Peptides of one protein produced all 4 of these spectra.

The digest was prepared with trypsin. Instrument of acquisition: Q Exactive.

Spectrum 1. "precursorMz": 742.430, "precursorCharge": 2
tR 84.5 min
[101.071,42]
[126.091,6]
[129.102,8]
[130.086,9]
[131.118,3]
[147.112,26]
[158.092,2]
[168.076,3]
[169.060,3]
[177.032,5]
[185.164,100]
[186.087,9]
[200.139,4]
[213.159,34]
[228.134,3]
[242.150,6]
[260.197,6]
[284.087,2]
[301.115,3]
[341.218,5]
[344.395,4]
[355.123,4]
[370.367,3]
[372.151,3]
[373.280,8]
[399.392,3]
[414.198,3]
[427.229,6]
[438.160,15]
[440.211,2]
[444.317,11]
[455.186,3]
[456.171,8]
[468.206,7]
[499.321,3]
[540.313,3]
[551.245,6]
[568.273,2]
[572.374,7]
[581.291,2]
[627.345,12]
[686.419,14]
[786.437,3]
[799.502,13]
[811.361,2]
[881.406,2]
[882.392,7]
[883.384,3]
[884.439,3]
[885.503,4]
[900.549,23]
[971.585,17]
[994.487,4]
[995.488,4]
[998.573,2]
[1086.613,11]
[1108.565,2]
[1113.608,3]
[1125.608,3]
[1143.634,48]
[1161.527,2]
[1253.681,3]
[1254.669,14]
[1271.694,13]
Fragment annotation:
- immonium Q, 101.071
- y1-H2O, 129.102
- y1-NH3, 130.086
- y1, 147.112
- internal QG-CO, 158.092
- a2, 185.164
- internal QG, 186.087
- internal LN-CO, 200.139
- b2, 213.159
- internal LN, 228.134
- internal IQ, 242.150
- y2, 260.197
- internal QGD, 301.115
- b3, 341.218
- internal QGDA, 372.151
- y3, 373.280
- internal IQGD, 414.198
- internal LNQA, 427.229
- y4, 444.317
- y5, 572.374
- y12-H2O²⁺, 627.345
- y6, 686.419
- y7, 799.502
- y8, 900.549
- y9, 971.585
- y10, 1086.613
- y11, 1143.634
- y12-H2O, 1253.681
- y12-NH3, 1254.669
- y12, 1271.694
Call: VIQGDATLNQALIK
Confidence: confident, 99%

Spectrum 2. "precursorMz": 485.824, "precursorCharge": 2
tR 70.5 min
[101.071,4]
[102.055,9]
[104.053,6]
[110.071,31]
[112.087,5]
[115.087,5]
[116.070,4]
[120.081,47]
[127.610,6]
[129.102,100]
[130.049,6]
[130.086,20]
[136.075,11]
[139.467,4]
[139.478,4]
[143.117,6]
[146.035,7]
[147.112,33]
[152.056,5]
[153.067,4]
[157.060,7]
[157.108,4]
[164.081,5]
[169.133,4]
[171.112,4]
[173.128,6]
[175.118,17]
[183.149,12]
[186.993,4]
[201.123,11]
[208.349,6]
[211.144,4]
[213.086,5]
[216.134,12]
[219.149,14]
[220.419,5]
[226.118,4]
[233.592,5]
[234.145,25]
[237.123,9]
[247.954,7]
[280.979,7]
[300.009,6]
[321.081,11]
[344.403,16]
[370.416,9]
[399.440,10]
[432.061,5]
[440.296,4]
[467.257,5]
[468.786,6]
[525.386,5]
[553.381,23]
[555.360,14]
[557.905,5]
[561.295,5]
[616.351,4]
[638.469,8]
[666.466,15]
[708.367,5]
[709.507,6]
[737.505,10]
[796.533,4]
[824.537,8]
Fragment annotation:
- immonium R-NH3, 112.087
- y1-H2O, 129.102
- y1-NH3, 130.086
- y1, 147.112
- y4-NH3²⁺, 201.123
- y2-H2O, 216.134
- y2, 234.145
- b4, 440.296
- a5, 525.386
- b5, 553.381
- a6, 638.469
- b6, 666.466
- a7, 709.507
- b7, 737.505
- y8-H2O, 796.533
- b8, 824.537
Call: RILGILASK
Confidence: confident, 99%

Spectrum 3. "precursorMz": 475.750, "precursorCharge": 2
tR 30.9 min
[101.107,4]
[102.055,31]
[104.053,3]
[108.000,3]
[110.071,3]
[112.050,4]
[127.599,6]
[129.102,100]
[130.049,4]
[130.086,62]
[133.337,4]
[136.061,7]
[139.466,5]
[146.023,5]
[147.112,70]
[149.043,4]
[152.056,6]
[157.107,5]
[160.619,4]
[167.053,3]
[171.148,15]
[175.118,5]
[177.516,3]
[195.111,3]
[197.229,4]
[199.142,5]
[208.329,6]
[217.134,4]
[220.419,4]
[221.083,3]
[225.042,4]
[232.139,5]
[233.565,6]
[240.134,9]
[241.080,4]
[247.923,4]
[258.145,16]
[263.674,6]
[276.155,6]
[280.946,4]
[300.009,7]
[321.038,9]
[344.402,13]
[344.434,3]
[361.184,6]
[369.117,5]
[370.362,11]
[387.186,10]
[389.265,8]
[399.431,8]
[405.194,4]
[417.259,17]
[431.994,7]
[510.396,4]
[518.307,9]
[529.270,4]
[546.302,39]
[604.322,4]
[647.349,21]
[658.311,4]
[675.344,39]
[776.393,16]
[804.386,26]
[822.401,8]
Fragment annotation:
- immonium K, 101.107
- immonium E, 102.055
- y1-H2O, 129.102
- y1-NH3, 130.086
- y1, 147.112
- y2-H2O, 258.145
- y2, 276.155
- y3-H2O, 387.186
- a3, 389.265
- y3, 405.194
- b3, 417.259
- a4, 518.307
- b4-NH3, 529.270
- b4, 546.302
- a5, 647.349
- b5-NH3, 658.311
- b5, 675.344
- a6, 776.393
- b6, 804.386
Call: RFIEEEK
Confidence: fairly confident, 90%

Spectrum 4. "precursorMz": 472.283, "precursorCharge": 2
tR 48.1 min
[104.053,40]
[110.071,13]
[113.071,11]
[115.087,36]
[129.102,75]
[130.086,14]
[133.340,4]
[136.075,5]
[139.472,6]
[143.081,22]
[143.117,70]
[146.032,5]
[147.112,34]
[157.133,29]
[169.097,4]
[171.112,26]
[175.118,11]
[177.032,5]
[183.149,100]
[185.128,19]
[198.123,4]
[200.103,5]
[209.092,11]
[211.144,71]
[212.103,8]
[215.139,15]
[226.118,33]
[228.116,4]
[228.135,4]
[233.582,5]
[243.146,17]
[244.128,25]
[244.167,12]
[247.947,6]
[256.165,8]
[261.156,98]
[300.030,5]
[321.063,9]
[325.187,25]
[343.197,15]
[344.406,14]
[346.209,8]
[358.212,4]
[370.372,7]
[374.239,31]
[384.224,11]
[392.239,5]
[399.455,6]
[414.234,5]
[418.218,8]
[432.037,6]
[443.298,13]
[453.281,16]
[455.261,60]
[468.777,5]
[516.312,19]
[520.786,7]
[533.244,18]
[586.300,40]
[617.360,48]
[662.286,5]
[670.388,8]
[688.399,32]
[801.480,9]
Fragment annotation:
- a2, 115.087
- y1-H2O, 129.102
- y1-NH3, 130.086
- b2, 143.081
- y1, 147.112
- b3, 256.165
- y3, 346.209
- y8-H2O²⁺, 392.239
- y5, 516.312
- y6, 617.360
- y7-H2O, 670.388
- y7, 688.399
- y8, 801.480
Call: AAIATGLAQK
Confidence: confident, 99%

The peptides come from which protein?
Septum site-determining protein MinD (minD, P0AEZ5, Escherichia coli).

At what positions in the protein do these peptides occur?
AAIATGLAQK (21-30), VIQGDATLNQALIK (63-76), RILGILASK (155-163), RFIEEEK (254-260).

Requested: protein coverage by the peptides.
Covered residues: 40/270 (15%).